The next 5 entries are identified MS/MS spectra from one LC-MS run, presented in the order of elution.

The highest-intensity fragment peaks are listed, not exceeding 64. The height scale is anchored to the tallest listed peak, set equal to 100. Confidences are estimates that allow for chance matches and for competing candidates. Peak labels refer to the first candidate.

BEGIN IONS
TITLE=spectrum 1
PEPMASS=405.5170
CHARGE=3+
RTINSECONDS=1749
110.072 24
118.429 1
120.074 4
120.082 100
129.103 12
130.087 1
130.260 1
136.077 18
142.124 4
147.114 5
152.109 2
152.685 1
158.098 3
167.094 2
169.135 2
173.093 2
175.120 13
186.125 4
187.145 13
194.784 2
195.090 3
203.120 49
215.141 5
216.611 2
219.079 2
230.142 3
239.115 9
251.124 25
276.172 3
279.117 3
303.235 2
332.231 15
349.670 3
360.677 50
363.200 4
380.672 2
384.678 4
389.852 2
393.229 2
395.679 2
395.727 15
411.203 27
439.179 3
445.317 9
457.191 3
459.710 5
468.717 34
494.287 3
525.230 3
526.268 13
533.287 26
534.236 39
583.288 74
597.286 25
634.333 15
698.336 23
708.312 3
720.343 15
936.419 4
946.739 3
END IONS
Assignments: 120.082 immonium F, 583.288 y5, 360.677 y6++, 534.236 y9++, 468.717 y8++, 411.203 y7++, 251.124 a2, 110.072 immonium H, 136.077 immonium Y, 720.343 y6, 526.268 y4, 175.120 y1, 239.115 internal TH, 459.710 y8-H2O++, 936.419 y8, 363.200 y3, 525.230 y9-H2O++, 195.090 internal HG, 276.172 y2, 279.117 b2, 167.094 internal HG-CO
Candidate peptides: {"FMDTHGYSTR": "secure"}

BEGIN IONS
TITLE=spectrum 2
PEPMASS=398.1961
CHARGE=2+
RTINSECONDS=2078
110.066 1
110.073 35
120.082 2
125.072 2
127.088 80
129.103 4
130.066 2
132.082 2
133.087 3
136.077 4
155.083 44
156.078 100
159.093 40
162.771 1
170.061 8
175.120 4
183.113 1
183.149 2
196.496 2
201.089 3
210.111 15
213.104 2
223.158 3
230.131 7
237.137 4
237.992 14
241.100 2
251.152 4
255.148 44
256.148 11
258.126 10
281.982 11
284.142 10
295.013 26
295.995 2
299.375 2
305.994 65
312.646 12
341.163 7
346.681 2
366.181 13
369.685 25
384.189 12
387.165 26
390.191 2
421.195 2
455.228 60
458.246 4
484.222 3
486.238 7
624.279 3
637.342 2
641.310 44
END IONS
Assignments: 156.078 y1, 127.088 a2, 455.228 y4, 255.148 y2, 641.310 y5, 155.083 b2, 159.093 immonium W, 110.073 immonium H, 369.685 y6++, 366.181 y3-H2O, 384.189 y3, 256.148 internal PW-CO, 258.126 internal WA, 284.142 internal PW, 341.163 b3, 486.238 internal WAEV, 230.131 internal WA-CO, 237.137 y2-H2O, 201.089 internal AE, 484.222 internal PWAE
Candidate peptides: {"GPWAEVH": "secure"}

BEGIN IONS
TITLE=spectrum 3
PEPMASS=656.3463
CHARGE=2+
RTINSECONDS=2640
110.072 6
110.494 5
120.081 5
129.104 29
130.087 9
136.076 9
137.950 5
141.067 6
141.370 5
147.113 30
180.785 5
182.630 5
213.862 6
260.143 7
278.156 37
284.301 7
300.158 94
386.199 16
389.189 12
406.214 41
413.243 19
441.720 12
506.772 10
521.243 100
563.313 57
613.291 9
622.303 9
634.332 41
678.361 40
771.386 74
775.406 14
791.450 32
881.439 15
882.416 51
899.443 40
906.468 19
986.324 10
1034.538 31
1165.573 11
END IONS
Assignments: 521.243 y4, 300.158 b3, 771.386 y6, 563.313 y9++, 882.416 y7-NH3, 406.214 y3, 634.332 y5, 678.361 b6, 899.443 y7, 278.156 y2, 791.450 b7, 1034.538 b9, 147.113 y1, 129.104 y1-H2O, 906.468 b8, 413.243 b4, 386.199 y6++, 441.720 y7-NH3++, 389.189 y3-NH3, 1165.573 b10, 506.772 y8++, 130.087 y1-NH3, 260.143 y2-H2O, 110.072 immonium H
Candidate peptides: {"ADLLQHIN[Deamidated]QMK": "secure"}

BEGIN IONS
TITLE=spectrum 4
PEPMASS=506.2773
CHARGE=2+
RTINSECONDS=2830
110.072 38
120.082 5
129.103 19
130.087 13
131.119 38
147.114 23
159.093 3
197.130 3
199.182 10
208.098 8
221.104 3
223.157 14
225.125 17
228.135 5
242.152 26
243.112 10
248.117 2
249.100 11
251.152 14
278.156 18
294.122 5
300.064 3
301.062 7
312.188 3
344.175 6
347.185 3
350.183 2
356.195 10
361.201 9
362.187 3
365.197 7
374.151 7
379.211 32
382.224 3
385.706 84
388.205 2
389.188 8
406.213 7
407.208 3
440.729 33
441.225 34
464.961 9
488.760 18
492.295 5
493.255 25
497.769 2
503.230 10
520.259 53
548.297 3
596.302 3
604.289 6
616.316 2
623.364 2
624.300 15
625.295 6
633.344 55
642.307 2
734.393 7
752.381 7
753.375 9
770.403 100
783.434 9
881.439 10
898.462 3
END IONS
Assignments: 770.403 y6, 385.706 y6++, 633.344 y5, 520.259 y4, 110.072 immonium H, 441.225 y7-NH3++, 379.211 b3, 242.152 b2, 493.255 internal QHIN, 147.114 y1, 129.103 y1-H2O, 278.156 y2, 225.125 b2-NH3, 223.157 internal HI-CO, 251.152 internal HI, 130.087 y1-NH3, 503.230 y4-NH3, 356.195 internal INQ, 881.439 y7-NH3, 243.112 internal NQ, 753.375 y6-NH3, 361.201 b3-H2O, 389.188 y3-NH3, 406.213 y3, 365.197 internal HIN, 734.393 b6, 374.151 internal NQM, 492.295 b4, 228.135 internal IN, 362.187 b3-NH3, 898.462 y7, 497.769 precursor-NH3++, 616.316 y5-NH3, 388.205 y3-H2O
Candidate peptides: {"LQHINQMK": "secure"}

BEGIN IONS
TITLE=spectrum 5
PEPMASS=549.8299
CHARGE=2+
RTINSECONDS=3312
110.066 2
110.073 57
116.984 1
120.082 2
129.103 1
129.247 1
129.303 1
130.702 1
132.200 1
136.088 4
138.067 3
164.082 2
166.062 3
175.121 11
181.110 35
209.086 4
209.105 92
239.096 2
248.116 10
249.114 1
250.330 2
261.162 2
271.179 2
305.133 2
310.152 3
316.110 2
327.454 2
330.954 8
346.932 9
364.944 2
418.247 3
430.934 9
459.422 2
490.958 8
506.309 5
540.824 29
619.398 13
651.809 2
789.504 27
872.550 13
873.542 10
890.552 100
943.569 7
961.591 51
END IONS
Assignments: 890.552 y8, 209.105 b2, 110.073 immonium H, 961.591 y9, 181.110 a2, 540.824 precursor-H2O++, 789.504 y7, 619.398 y5, 872.550 y8-H2O, 175.121 y1, 506.309 y4, 418.247 y3-NH3, 310.152 b3, 120.082 immonium F, 271.179 y2-NH3, 261.162 internal FI
Candidate peptides: {"HATGLLAFIR": "secure"}

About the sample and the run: The origin of the sample is Homo sapiens. Tandem mass spectra were obtained by HCD.